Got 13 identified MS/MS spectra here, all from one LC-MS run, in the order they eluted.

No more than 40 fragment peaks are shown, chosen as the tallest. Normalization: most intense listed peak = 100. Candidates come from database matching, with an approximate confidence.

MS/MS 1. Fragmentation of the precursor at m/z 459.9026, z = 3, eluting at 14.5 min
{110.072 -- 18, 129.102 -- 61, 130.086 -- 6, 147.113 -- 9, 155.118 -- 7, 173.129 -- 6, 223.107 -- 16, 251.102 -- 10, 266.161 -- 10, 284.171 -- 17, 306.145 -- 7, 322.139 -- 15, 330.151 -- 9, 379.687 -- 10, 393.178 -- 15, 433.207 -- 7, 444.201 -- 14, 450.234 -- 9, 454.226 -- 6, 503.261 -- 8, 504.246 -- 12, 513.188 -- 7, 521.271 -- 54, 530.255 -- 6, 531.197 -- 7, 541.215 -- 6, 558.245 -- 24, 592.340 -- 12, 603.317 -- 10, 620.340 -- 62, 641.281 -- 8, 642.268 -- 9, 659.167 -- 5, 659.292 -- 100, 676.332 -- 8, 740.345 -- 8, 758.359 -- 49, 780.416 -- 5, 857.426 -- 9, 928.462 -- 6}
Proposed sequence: KSYAAVVTNC(cam)HK
Estimated probability: 99%
Precursor error: -0.8 ppm
Backbone bonds with an ion: 8 of 11
Peak assignments:
{110.072 -- 18 Imm-H, 129.102 -- 61 y1-H2O, 130.086 -- 6 y1-NH3, 147.113 -- 9 y1, 155.118 -- 7 unknown, 173.129 -- 6 unknown, 223.107 -- 16 internal SY-CO, 251.102 -- 10 internal SY, 266.161 -- 10 y2-H2O, 284.171 -- 17 y2, 306.145 -- 7 internal YAA, 322.139 -- 15 internal SYA, 330.151 -- 9 y5^2, 379.687 -- 10 y6^2, 393.178 -- 15 internal SYAA, 433.207 -- 7 b4-NH3, 444.201 -- 14 y3, 450.234 -- 9 b4, 454.226 -- 6 prec-NH3^3, 503.261 -- 8 b5-H2O, 504.246 -- 12 b5-NH3, 513.188 -- 7 internal TNC(cam)H, 521.271 -- 54 b5, 530.255 -- 6 unknown, 531.197 -- 7 unknown, 541.215 -- 6 y4-NH3, 558.245 -- 24 y4, 592.340 -- 12 unknown, 603.317 -- 10 b6-NH3, 620.340 -- 62 b6, 641.281 -- 8 y5-H2O, 642.268 -- 9 y5-NH3, 659.167 -- 5 unknown, 659.292 -- 100 y5, 676.332 -- 8 unknown, 740.345 -- 8 y6-H2O, 758.359 -- 49 y6, 780.416 -- 5 unknown, 857.426 -- 9 y7, 928.462 -- 6 y8}

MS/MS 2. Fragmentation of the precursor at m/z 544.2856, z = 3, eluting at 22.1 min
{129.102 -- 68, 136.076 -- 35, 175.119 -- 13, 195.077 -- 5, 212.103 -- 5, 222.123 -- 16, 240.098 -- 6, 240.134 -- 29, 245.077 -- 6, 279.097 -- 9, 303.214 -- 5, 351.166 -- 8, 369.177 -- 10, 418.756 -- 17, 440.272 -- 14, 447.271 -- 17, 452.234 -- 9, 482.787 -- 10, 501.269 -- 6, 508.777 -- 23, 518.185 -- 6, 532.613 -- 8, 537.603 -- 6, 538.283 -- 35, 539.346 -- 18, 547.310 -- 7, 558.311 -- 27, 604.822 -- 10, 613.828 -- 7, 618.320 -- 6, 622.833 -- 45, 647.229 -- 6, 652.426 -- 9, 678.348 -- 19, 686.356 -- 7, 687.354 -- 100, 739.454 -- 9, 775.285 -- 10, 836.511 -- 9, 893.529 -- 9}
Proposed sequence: EKEEVIRESENIR
Estimated probability: 99%
Precursor error: +1.7 ppm
Backbone bonds with an ion: 8 of 12
Peak assignments:
{129.102 -- 68 unknown, 136.076 -- 35 unknown, 175.119 -- 13 y1, 195.077 -- 5 unknown, 212.103 -- 5 unknown, 222.123 -- 16 unknown, 240.098 -- 6 unknown, 240.134 -- 29 b2-H2O, 245.077 -- 6 unknown, 279.097 -- 9 unknown, 303.214 -- 5 unknown, 351.166 -- 8 unknown, 369.177 -- 10 b3-H2O, 418.756 -- 17 unknown, 440.272 -- 14 unknown, 447.271 -- 17 unknown, 452.234 -- 9 y7^2, 482.787 -- 10 unknown, 501.269 -- 6 y12^3, 508.777 -- 23 y8^2, 518.185 -- 6 unknown, 532.613 -- 8 unknown, 537.603 -- 6 unknown, 538.283 -- 35 prec-H2O^3, 539.346 -- 18 unknown, 547.310 -- 7 unknown, 558.311 -- 27 y9^2, 604.822 -- 10 unknown, 613.828 -- 7 y10-H2O^2, 618.320 -- 6 y5, 622.833 -- 45 y10^2, 647.229 -- 6 unknown, 652.426 -- 9 unknown, 678.348 -- 19 y11-H2O^2, 686.356 -- 7 unknown, 687.354 -- 100 y11^2, 739.454 -- 9 unknown, 775.285 -- 10 unknown, 836.511 -- 9 unknown, 893.529 -- 9 unknown}
Probably mixed in: QEYDEAGPSIVHRK, 3+, precursor 543.61. Ions: 303.214 -> y2; 440.272 -> y3; 652.426 -> y5; 739.454 -> y6; 836.511 -> y7; 893.529 -> y8

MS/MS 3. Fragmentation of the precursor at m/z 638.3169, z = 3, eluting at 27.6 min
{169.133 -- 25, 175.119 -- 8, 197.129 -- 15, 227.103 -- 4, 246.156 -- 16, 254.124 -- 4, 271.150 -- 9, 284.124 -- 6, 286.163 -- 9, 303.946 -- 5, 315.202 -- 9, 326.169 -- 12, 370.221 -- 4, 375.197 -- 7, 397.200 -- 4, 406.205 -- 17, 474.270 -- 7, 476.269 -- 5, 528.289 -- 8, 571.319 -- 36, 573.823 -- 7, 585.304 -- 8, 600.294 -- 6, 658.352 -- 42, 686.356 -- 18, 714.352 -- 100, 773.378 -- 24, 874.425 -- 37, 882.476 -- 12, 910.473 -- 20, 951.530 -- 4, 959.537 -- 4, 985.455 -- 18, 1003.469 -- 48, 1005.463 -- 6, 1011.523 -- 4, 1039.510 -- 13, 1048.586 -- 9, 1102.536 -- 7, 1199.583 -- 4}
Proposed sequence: NRVGTGEPVETDSPVEAR
Estimated probability: 99%
Precursor error: +0.1 ppm
Backbone bonds with an ion: 15 of 17
Peak assignments:
{169.133 -- 25 internal PV-CO, 175.119 -- 8 y1, 197.129 -- 15 internal PV, 227.103 -- 4 internal EP, 246.156 -- 16 y2, 254.124 -- 4 b2-NH3, 271.150 -- 9 b2, 284.124 -- 6 internal GEP, 286.163 -- 9 y5^2, 303.946 -- 5 unknown, 315.202 -- 9 unknown, 326.169 -- 12 internal EPV, 370.221 -- 4 b3, 375.197 -- 7 y3, 397.200 -- 4 b8-H2O^2, 406.205 -- 17 b8^2, 474.270 -- 7 y4, 476.269 -- 5 unknown, 528.289 -- 8 b5, 571.319 -- 36 y5, 573.823 -- 7 unknown, 585.304 -- 8 b6, 600.294 -- 6 y11^2, 658.352 -- 42 y6, 686.356 -- 18 a7, 714.352 -- 100 b7, 773.378 -- 24 y7, 874.425 -- 37 y8, 882.476 -- 12 a9, 910.473 -- 20 b9, 951.530 -- 4 unknown, 959.537 -- 4 unknown, 985.455 -- 18 y9-H2O, 1003.469 -- 48 y9, 1005.463 -- 6 unknown, 1011.523 -- 4 a10, 1039.510 -- 13 b10, 1048.586 -- 9 unknown, 1102.536 -- 7 y10, 1199.583 -- 4 y11}
Probably mixed in: KPPPPTPMIPAK, 2+, precursor 637.37. Ions: 315.202 -> y3; 951.530 -> y9; 959.537 -> b9; 1048.586 -> y10

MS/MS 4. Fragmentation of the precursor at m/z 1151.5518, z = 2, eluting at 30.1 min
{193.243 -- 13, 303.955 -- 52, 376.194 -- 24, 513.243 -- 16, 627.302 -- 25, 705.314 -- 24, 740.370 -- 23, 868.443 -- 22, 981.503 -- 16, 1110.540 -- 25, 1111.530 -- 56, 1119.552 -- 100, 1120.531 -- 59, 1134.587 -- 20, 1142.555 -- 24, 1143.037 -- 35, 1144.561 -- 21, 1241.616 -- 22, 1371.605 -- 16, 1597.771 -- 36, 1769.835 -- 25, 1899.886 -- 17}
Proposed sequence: KKM(ox)EGDLNEMEIQLNHSNR
Estimated probability: 90%
Precursor error: +2.1 ppm
Backbone bonds with an ion: 8 of 18
Peak assignments:
{193.243 -- 13 unknown, 303.955 -- 52 unknown, 376.194 -- 24 y3, 513.243 -- 16 y4, 627.302 -- 25 y5, 705.314 -- 24 b6, 740.370 -- 23 y6, 868.443 -- 22 y7, 981.503 -- 16 unknown, 1110.540 -- 25 unknown, 1111.530 -- 56 unknown, 1119.552 -- 100 prec-CH4SO^2, 1120.531 -- 59 unknown, 1134.587 -- 20 unknown, 1142.555 -- 24 prec-H2O^2, 1143.037 -- 35 prec-NH3^2, 1144.561 -- 21 unknown, 1241.616 -- 22 y10, 1371.605 -- 16 unknown, 1597.771 -- 36 y13, 1769.835 -- 25 y15, 1899.886 -- 17 unknown}

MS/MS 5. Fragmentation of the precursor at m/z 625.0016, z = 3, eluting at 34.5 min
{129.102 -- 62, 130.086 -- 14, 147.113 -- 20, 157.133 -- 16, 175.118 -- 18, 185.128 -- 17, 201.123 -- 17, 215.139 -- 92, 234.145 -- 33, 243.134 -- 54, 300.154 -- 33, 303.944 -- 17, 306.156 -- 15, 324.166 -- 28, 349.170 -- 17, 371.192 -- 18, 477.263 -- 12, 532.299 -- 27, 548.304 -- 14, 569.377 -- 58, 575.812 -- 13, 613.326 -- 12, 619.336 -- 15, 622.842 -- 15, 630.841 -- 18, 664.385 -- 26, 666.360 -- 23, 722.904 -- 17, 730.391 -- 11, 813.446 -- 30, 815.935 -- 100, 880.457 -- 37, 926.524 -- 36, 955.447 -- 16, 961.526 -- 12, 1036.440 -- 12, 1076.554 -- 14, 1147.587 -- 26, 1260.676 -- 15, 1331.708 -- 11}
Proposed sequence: LEGELALADKDVAAKDSK
Estimated probability: 99%
Precursor error: -0.6 ppm
Backbone bonds with an ion: 15 of 17
Peak assignments:
{129.102 -- 62 y1-H2O, 130.086 -- 14 y1-NH3, 147.113 -- 20 y1, 157.133 -- 16 internal LA-CO, 175.118 -- 18 unknown, 185.128 -- 17 internal LA, 201.123 -- 17 unknown, 215.139 -- 92 a2, 234.145 -- 33 y2, 243.134 -- 54 b2, 300.154 -- 33 b3, 303.944 -- 17 unknown, 306.156 -- 15 unknown, 324.166 -- 28 unknown, 349.170 -- 17 y3, 371.192 -- 18 internal GELA, 477.263 -- 12 y4, 532.299 -- 27 unknown, 548.304 -- 14 y5, 569.377 -- 58 unknown, 575.812 -- 13 unknown, 613.326 -- 12 b6, 619.336 -- 15 y6, 622.842 -- 15 unknown, 630.841 -- 18 y12^2, 664.385 -- 26 unknown, 666.360 -- 23 y13^2, 722.904 -- 17 y14^2, 730.391 -- 11 unknown, 813.446 -- 30 unknown, 815.935 -- 100 y16^2, 880.457 -- 37 y17^2, 926.524 -- 36 unknown, 955.447 -- 16 unknown, 961.526 -- 12 y9, 1036.440 -- 12 unknown, 1076.554 -- 14 y10, 1147.587 -- 26 y11, 1260.676 -- 15 y12, 1331.708 -- 11 y13}

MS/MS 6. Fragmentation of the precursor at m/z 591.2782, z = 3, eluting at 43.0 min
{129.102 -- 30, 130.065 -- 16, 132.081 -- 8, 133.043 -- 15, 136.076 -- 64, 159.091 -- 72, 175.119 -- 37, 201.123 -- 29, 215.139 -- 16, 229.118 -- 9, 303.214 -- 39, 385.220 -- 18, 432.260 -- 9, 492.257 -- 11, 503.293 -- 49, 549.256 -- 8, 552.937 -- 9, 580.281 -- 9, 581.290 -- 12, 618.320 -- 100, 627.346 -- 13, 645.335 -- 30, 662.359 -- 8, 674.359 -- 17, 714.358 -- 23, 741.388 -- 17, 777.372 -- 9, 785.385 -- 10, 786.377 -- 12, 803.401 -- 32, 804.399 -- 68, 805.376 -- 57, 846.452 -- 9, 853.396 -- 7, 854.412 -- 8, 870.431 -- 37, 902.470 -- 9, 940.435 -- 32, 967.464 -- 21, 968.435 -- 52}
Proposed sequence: DIRPYC(cam)YWDAEKR
Estimated probability: 99%
Precursor error: -1.1 ppm
Backbone bonds with an ion: 11 of 12
Peak assignments:
{129.102 -- 30 unknown, 130.065 -- 16 unknown, 132.081 -- 8 unknown, 133.043 -- 15 Imm-C(cam), 136.076 -- 64 Imm-Y, 159.091 -- 72 Imm-W, 175.119 -- 37 y1, 201.123 -- 29 a2, 215.139 -- 16 unknown, 229.118 -- 9 b2, 303.214 -- 39 y2, 385.220 -- 18 b3, 432.260 -- 9 y3, 492.257 -- 11 unknown, 503.293 -- 49 y4, 549.256 -- 8 unknown, 552.937 -- 9 y12^3, 580.281 -- 9 unknown, 581.290 -- 12 unknown, 618.320 -- 100 y5, 627.346 -- 13 unknown, 645.335 -- 30 b5, 662.359 -- 8 unknown, 674.359 -- 17 unknown, 714.358 -- 23 unknown, 741.388 -- 17 unknown, 777.372 -- 9 unknown, 785.385 -- 10 unknown, 786.377 -- 12 unknown, 803.401 -- 32 unknown, 804.399 -- 68 y6, 805.376 -- 57 unknown, 846.452 -- 9 unknown, 853.396 -- 7 unknown, 854.412 -- 8 unknown, 870.431 -- 37 unknown, 902.470 -- 9 unknown, 940.435 -- 32 a7, 967.464 -- 21 y7, 968.435 -- 52 b7}

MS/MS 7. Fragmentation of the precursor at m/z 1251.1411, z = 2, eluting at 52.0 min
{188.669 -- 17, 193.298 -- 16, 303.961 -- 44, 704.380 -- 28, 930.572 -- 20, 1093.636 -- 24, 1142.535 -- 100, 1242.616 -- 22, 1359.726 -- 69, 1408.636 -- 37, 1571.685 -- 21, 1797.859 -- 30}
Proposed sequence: KYEVLALLYHEPPEDDKASQR
Estimated probability: 90%
Precursor error: +3.1 ppm
Backbone bonds with an ion: 5 of 20
Peak assignments:
{188.669 -- 17 unknown, 193.298 -- 16 unknown, 303.961 -- 44 unknown, 704.380 -- 28 y6, 930.572 -- 20 b8, 1093.636 -- 24 b9, 1142.535 -- 100 y10, 1242.616 -- 22 prec-NH3^2, 1359.726 -- 69 b11, 1408.636 -- 37 y12, 1571.685 -- 21 y13, 1797.859 -- 30 y15}

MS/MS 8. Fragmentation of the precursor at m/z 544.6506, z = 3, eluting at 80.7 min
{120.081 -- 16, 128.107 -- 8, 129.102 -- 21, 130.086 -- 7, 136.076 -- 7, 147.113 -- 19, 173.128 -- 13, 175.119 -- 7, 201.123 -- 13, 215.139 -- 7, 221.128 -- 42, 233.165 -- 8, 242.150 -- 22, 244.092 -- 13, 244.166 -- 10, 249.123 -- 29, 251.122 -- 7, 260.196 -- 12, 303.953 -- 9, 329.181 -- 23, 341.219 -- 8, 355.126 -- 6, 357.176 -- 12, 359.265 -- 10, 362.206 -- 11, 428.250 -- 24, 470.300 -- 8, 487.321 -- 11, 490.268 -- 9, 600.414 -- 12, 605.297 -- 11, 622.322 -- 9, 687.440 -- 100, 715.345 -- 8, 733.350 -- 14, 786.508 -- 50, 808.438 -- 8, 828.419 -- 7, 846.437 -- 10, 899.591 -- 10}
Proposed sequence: TFLQDQLVSLQVLK
Estimated probability: 99%
Precursor error: +0.3 ppm
Backbone bonds with an ion: 12 of 13
Peak assignments:
{120.081 -- 16 Imm-F, 128.107 -- 8 unknown, 129.102 -- 21 y1-H2O, 130.086 -- 7 y1-NH3, 136.076 -- 7 unknown, 147.113 -- 19 y1, 173.128 -- 13 internal SL-CO, 175.119 -- 7 unknown, 201.123 -- 13 internal SL, 215.139 -- 7 unknown, 221.128 -- 42 a2, 233.165 -- 8 unknown, 242.150 -- 22 internal LQ, 244.092 -- 13 internal QD, 244.166 -- 10 y4^2, 249.123 -- 29 b2, 251.122 -- 7 unknown, 260.196 -- 12 y2, 303.953 -- 9 unknown, 329.181 -- 23 internal SLQ, 341.219 -- 8 internal QLV, 355.126 -- 6 unknown, 357.176 -- 12 internal LQD, 359.265 -- 10 y3, 362.206 -- 11 b3, 428.250 -- 24 internal QLVS, 470.300 -- 8 y4-NH3, 487.321 -- 11 y4, 490.268 -- 9 b4, 600.414 -- 12 y5, 605.297 -- 11 b5, 622.322 -- 9 unknown, 687.440 -- 100 y6, 715.345 -- 8 b6-H2O, 733.350 -- 14 b6, 786.508 -- 50 y7, 808.438 -- 8 unknown, 828.419 -- 7 b7-H2O, 846.437 -- 10 b7, 899.591 -- 10 y8}

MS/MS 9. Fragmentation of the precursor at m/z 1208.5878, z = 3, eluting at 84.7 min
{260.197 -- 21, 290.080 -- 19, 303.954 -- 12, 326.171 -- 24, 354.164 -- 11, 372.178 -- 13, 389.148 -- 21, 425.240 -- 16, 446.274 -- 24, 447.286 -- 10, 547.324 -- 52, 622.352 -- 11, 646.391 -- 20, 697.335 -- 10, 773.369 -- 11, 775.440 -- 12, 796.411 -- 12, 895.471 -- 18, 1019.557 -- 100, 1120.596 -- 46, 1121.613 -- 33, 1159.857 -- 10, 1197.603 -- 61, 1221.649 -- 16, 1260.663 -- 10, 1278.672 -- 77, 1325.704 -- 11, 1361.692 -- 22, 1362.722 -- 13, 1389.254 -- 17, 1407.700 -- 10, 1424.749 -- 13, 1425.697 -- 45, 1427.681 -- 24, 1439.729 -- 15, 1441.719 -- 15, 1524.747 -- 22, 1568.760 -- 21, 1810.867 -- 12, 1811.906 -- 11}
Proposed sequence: ELEPVEVVKDSDVELEC(cam)EVM(ox)GTTPFEVTWLK
Estimated probability: 99%
Precursor error: +2.9 ppm
Backbone bonds with an ion: 18 of 30
Peak assignments:
{260.197 -- 21 y2, 290.080 -- 19 internal EC(cam), 303.954 -- 12 unknown, 326.171 -- 24 internal EPV, 354.164 -- 11 b3-H2O, 372.178 -- 13 b3, 389.148 -- 21 internal C(cam)EV, 425.240 -- 16 internal PVEV, 446.274 -- 24 y3, 447.286 -- 10 unknown, 547.324 -- 52 y4, 622.352 -- 11 unknown, 646.391 -- 20 y5, 697.335 -- 10 b6, 773.369 -- 11 unknown, 775.440 -- 12 y6, 796.411 -- 12 b7, 895.471 -- 18 b8, 1019.557 -- 100 y8, 1120.596 -- 46 y9, 1121.613 -- 33 unknown, 1159.857 -- 10 unknown, 1197.603 -- 61 unknown, 1221.649 -- 16 y10, 1260.663 -- 10 y11-H2O, 1278.672 -- 77 y11, 1325.704 -- 11 unknown, 1361.692 -- 22 unknown, 1362.722 -- 13 unknown, 1389.254 -- 17 unknown, 1407.700 -- 10 y12-H2O, 1424.749 -- 13 unknown, 1425.697 -- 45 y12, 1427.681 -- 24 unknown, 1439.729 -- 15 b13, 1441.719 -- 15 unknown, 1524.747 -- 22 y13, 1568.760 -- 21 b14, 1810.867 -- 12 b16, 1811.906 -- 11 unknown}

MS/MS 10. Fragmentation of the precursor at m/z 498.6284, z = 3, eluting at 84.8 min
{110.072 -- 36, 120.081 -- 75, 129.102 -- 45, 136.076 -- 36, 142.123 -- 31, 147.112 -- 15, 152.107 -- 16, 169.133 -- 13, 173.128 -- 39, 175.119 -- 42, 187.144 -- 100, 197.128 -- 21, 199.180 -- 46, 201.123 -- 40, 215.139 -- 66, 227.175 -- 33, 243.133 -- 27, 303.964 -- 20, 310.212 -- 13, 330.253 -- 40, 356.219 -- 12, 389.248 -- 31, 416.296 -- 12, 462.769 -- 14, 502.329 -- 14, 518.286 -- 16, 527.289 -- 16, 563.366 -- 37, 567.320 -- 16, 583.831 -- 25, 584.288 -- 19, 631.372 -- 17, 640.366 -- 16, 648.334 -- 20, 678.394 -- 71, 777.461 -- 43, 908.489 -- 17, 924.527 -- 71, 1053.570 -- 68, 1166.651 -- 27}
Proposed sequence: LTLLEFVDFLRK
Estimated probability: 99%
Precursor error: -1.3 ppm
Backbone bonds with an ion: 9 of 11
Peak assignments:
{110.072 -- 36 unknown, 120.081 -- 75 Imm-F, 129.102 -- 45 y1-H2O, 136.076 -- 36 unknown, 142.123 -- 31 unknown, 147.112 -- 15 y1, 152.107 -- 16 unknown, 169.133 -- 13 unknown, 173.128 -- 39 unknown, 175.119 -- 42 unknown, 187.144 -- 100 a2, 197.128 -- 21 b2-H2O, 199.180 -- 46 internal LL-CO, 201.123 -- 40 unknown, 215.139 -- 66 b2, 227.175 -- 33 internal LL, 243.133 -- 27 internal LE, 303.964 -- 20 unknown, 310.212 -- 13 b3-H2O, 330.253 -- 40 unknown, 356.219 -- 12 internal LLE, 389.248 -- 31 unknown, 416.296 -- 12 y3, 462.769 -- 14 y7^2, 502.329 -- 14 unknown, 518.286 -- 16 y8-H2O^2, 527.289 -- 16 y8^2, 563.366 -- 37 y4, 567.320 -- 16 unknown, 583.831 -- 25 y9^2, 584.288 -- 19 unknown, 631.372 -- 17 y10-H2O^2, 640.366 -- 16 y10^2, 648.334 -- 20 unknown, 678.394 -- 71 y5, 777.461 -- 43 y6, 908.489 -- 17 unknown, 924.527 -- 71 y7, 1053.570 -- 68 y8, 1166.651 -- 27 y9}

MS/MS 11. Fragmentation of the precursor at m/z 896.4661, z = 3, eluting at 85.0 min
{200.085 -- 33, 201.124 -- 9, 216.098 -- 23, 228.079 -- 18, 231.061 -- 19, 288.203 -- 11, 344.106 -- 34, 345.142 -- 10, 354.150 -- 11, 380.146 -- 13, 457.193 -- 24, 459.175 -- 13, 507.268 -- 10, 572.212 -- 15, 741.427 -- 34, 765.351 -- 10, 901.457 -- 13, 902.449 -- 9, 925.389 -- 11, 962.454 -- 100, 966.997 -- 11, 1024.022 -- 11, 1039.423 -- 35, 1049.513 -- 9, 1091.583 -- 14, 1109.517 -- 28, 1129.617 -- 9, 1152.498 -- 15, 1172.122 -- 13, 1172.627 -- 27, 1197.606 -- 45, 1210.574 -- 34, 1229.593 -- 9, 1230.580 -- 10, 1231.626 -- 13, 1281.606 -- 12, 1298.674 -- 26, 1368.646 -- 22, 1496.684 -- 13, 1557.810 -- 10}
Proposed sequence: SQEPVTLDFLDAELENEIKVEIR
Estimated probability: 90%
Precursor error: +2.4 ppm
Backbone bonds with an ion: 6 of 22
Peak assignments:
{200.085 -- 33 unknown, 201.124 -- 9 unknown, 216.098 -- 23 b2, 228.079 -- 18 unknown, 231.061 -- 19 unknown, 288.203 -- 11 y2, 344.106 -- 34 unknown, 345.142 -- 10 b3, 354.150 -- 11 unknown, 380.146 -- 13 unknown, 457.193 -- 24 unknown, 459.175 -- 13 unknown, 507.268 -- 10 unknown, 572.212 -- 15 unknown, 741.427 -- 34 unknown, 765.351 -- 10 unknown, 901.457 -- 13 unknown, 902.449 -- 9 unknown, 925.389 -- 11 unknown, 962.454 -- 100 unknown, 966.997 -- 11 y16^2, 1024.022 -- 11 unknown, 1039.423 -- 35 unknown, 1049.513 -- 9 unknown, 1091.583 -- 14 unknown, 1109.517 -- 28 unknown, 1129.617 -- 9 y9, 1152.498 -- 15 unknown, 1172.122 -- 13 y20^2, 1172.627 -- 27 y20^2 isotope, 1197.606 -- 45 unknown, 1210.574 -- 34 unknown, 1229.593 -- 9 unknown, 1230.580 -- 10 unknown, 1231.626 -- 13 unknown, 1281.606 -- 12 unknown, 1298.674 -- 26 unknown, 1368.646 -- 22 unknown, 1496.684 -- 13 unknown, 1557.810 -- 10 y13}

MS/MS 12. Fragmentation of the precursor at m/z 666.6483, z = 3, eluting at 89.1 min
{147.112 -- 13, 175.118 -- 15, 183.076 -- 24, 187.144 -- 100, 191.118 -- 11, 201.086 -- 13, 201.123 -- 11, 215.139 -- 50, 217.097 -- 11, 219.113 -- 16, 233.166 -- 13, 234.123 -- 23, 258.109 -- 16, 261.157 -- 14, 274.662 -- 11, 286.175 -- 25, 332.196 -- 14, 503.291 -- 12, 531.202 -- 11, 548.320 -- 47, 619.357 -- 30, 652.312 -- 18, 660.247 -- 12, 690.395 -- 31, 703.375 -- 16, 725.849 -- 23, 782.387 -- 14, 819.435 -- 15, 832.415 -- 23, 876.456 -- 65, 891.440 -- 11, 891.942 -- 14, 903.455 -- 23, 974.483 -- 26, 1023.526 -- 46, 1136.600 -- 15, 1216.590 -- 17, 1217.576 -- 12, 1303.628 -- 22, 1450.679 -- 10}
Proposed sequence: (ac)-SAGSDAEMAIFGEAAPYLR
Estimated probability: 99%
Precursor error: +1.5 ppm
Backbone bonds with an ion: 12 of 18
Peak assignments:
{147.112 -- 13 unknown, 175.118 -- 15 y1, 183.076 -- 24 b2-H2O, 187.144 -- 100 unknown, 191.118 -- 11 unknown, 201.086 -- 13 b2, 201.123 -- 11 unknown, 215.139 -- 50 unknown, 217.097 -- 11 unknown, 219.113 -- 16 unknown, 233.166 -- 13 internal IF-CO, 234.123 -- 23 unknown, 258.109 -- 16 b3, 261.157 -- 14 internal IF, 274.662 -- 11 y4^2, 286.175 -- 25 unknown, 332.196 -- 14 internal AIF, 503.291 -- 12 unknown, 531.202 -- 11 b6, 548.320 -- 47 y4, 619.357 -- 30 y5, 652.312 -- 18 unknown, 660.247 -- 12 b7, 690.395 -- 31 y6, 703.375 -- 16 unknown, 725.849 -- 23 y13-NH3^2, 782.387 -- 14 unknown, 819.435 -- 15 y7, 832.415 -- 23 unknown, 876.456 -- 65 y8, 891.440 -- 11 unknown, 891.942 -- 14 unknown, 903.455 -- 23 unknown, 974.483 -- 26 unknown, 1023.526 -- 46 y9, 1136.600 -- 15 y10, 1216.590 -- 17 unknown, 1217.576 -- 12 unknown, 1303.628 -- 22 unknown, 1450.679 -- 10 y13-NH3}

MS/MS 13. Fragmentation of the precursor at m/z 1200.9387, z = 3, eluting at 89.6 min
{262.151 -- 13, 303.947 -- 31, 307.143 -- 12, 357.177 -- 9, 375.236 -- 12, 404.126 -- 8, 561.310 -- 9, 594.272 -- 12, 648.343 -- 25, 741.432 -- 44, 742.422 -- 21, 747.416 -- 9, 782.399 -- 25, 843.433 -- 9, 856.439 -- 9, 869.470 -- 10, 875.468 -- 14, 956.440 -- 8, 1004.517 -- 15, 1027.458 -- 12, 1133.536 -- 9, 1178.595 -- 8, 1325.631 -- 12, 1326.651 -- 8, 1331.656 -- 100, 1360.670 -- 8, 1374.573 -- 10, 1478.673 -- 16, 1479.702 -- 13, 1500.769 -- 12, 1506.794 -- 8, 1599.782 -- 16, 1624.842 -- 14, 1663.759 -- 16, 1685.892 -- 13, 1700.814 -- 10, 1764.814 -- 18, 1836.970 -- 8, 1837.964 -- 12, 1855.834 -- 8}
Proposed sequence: AKGGEEPLPEGLFWLLVTGQM(ox)PTEEQVSWLSR
Estimated probability: 99%
Precursor error: -0.8 ppm
Backbone bonds with an ion: 16 of 31
Peak assignments:
{262.151 -- 13 y2, 303.947 -- 31 unknown, 307.143 -- 12 unknown, 357.177 -- 9 internal EQV, 375.236 -- 12 y3, 404.126 -- 8 unknown, 561.310 -- 9 y4, 594.272 -- 12 unknown, 648.343 -- 25 y5, 741.432 -- 44 unknown, 742.422 -- 21 unknown, 747.416 -- 9 y6, 782.399 -- 25 b8, 843.433 -- 9 unknown, 856.439 -- 9 unknown, 869.470 -- 10 b16^2, 875.468 -- 14 y7, 956.440 -- 8 unknown, 1004.517 -- 15 y8, 1027.458 -- 12 unknown, 1133.536 -- 9 y9, 1178.595 -- 8 b12, 1325.631 -- 12 unknown, 1326.651 -- 8 unknown, 1331.656 -- 100 y11, 1360.670 -- 8 unknown, 1374.573 -- 10 unknown, 1478.673 -- 16 y12, 1479.702 -- 13 unknown, 1500.769 -- 12 unknown, 1506.794 -- 8 unknown, 1599.782 -- 16 unknown, 1624.842 -- 14 b15, 1663.759 -- 16 y14, 1685.892 -- 13 unknown, 1700.814 -- 10 y15-CH4SO, 1764.814 -- 18 y15, 1836.970 -- 8 b17, 1837.964 -- 12 b17 isotope, 1855.834 -- 8 unknown}

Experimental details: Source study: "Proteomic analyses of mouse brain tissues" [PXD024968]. The analysed material came from Mus musculus. The enzyme used for digestion was trypsin. For these measurements the instrument was Q Exactive HF and fragmentation was done by HCD.